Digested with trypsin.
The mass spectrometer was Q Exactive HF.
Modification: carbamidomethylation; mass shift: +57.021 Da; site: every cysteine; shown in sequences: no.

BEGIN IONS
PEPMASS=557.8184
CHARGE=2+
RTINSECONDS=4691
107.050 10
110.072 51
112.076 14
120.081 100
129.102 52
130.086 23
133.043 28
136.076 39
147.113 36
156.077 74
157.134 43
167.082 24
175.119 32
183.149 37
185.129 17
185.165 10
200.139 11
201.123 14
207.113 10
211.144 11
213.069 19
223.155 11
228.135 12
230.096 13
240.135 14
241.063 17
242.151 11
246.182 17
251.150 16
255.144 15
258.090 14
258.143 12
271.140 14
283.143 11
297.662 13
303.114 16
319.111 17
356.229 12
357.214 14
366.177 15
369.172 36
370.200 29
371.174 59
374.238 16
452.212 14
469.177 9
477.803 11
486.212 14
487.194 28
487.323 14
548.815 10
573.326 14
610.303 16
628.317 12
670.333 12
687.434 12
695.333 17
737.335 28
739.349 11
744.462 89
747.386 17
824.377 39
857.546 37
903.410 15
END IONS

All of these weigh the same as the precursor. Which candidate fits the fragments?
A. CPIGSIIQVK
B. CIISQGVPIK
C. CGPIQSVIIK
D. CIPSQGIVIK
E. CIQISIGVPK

Candidate A. Matched b and y ions per candidate: 11 for A, 2 for B, 3 for C, 4 for D and 2 for E.

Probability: 0.99
What each peak is: 147.113 is y1; 246.182 is y2; 374.238 is y3; 487.323 is y4; 687.434 is y6; 744.462 is y7; 857.546 is y8; 477.803 is y9^2; 258.090 is b2; 371.174 is b3; 628.317 is b6; 129.102 is y1-18; 130.086 is y1-17; 356.229 is y3-18; 357.214 is y3-17; 610.303 is b6-18; 133.043 is a1; 230.096 is a2; 548.815 is prec-18^2; 240.135 is internal IGS-18; 258.143 is internal IGS